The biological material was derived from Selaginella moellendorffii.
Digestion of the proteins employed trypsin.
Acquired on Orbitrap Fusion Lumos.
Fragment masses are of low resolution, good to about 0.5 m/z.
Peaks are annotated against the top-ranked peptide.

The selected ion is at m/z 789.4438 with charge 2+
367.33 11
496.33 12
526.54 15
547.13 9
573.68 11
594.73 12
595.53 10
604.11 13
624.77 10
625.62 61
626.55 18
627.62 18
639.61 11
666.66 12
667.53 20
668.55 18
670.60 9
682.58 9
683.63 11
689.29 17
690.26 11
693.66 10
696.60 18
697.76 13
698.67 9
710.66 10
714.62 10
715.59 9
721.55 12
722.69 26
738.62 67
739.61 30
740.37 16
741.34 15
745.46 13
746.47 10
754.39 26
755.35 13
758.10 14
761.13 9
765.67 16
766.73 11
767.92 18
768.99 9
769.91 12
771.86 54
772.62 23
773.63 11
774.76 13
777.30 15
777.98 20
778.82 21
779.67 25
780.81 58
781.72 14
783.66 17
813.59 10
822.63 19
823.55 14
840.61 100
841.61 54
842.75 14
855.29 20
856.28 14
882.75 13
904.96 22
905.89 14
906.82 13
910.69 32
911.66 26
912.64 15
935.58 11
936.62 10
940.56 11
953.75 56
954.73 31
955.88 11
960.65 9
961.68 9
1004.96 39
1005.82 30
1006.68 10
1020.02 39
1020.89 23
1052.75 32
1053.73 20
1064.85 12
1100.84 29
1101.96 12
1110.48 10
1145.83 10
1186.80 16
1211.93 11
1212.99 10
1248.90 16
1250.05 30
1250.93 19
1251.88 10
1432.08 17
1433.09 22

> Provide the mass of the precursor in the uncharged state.
By the relation M = (m/z − 1.00728) × 2, M is 1576.873 Da.

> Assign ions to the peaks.
367.33 [y3], 496.33 [y4], 696.60 [y6], 783.66 [y7], 840.61 [y8], 953.75 [y9], 1052.75 [y10], 683.63 [y13++], 526.54 [b5], 625.62 [b6], 738.62 [b7], 882.75 [b9], 1211.93 [b12], 1064.85 [b11-H2O], 780.81 [parent-H2O++], 626.55 [b6 iso1], 739.61 [b7 iso1], 841.61 [y8 iso1], 954.73 [y9 iso1], 1053.73 [y10 iso1]

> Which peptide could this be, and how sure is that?
VLEALVIGSTVEGYK
Posterior probability: 99%

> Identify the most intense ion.
What appears at m/z 840.61 is y8, namely the last 8 residues (GSTVEGYK), charge 1+.

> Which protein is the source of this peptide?
Protein kinase domain-containing protein (SELMODRAFT_109699, D8S6U8), residues 515 to 529 (other genes whose proteins hold it: 1).